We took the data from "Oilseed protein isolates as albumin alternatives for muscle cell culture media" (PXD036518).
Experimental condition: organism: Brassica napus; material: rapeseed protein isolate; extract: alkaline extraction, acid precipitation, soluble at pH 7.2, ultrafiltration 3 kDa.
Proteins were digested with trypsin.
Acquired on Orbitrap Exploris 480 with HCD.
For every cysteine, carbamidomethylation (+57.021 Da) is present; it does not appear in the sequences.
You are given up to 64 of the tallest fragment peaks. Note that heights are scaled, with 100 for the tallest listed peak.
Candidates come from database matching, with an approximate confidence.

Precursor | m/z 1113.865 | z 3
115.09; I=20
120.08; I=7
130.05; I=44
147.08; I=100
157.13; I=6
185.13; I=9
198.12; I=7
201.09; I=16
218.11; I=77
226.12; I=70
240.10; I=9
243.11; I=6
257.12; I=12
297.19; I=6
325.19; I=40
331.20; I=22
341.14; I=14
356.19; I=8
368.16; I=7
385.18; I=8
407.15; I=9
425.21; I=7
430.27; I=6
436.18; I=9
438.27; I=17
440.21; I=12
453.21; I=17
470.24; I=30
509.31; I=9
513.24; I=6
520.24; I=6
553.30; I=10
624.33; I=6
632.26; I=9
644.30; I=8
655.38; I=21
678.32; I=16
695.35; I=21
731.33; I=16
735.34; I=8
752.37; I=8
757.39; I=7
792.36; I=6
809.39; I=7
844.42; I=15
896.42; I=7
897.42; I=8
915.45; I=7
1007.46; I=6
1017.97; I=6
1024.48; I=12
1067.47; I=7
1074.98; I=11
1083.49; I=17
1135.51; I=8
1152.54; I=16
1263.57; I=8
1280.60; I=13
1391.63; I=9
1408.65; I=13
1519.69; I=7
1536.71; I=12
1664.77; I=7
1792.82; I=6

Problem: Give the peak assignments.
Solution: 147.08 is y1; 218.11 is y2; 331.20 is y3; 430.27 is y4; 655.38 is y6; 185.13 is b2; 356.19 is b4; 470.24 is b5; 695.35 is b7; 752.37 is b8; 809.39 is b9; 896.42 is b10; 1024.48 is b11; 1152.54 is b12; 1280.60 is b13; 1408.65 is b14; 1536.71 is b15; 1664.77 is b16; 1792.82 is b17; 130.05 is y1-NH3; 201.09 is y2-NH3; 453.21 is b5-NH3; 678.32 is b7-NH3; 735.34 is b8-NH3; 792.36 is b9-NH3; 1007.46 is b11-NH3; 1135.51 is b12-NH3; 1263.57 is b13-NH3; 1391.63 is b14-NH3; 1519.69 is b15-NH3; 157.13 is a2; 198.12 is int PQ-CO; 226.12 is int PQ; 243.11 is int QN; 257.12 is int QQ; 325.19 is int PQV; 341.14 is int DPQ; 385.18 is int QQQ; 407.15 is int SGFD; 438.27 is int PQVL; 440.21 is int DPQV; 509.31 is int PQVLA; 513.24 is int QQQQ; 120.08 is imm. F

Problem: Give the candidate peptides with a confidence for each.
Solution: LAGNNPQGGSQQQQQQQQNMLSGFDPQVLAQ, 0.99

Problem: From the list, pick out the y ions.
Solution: y1, y2, y3, y4 and y6.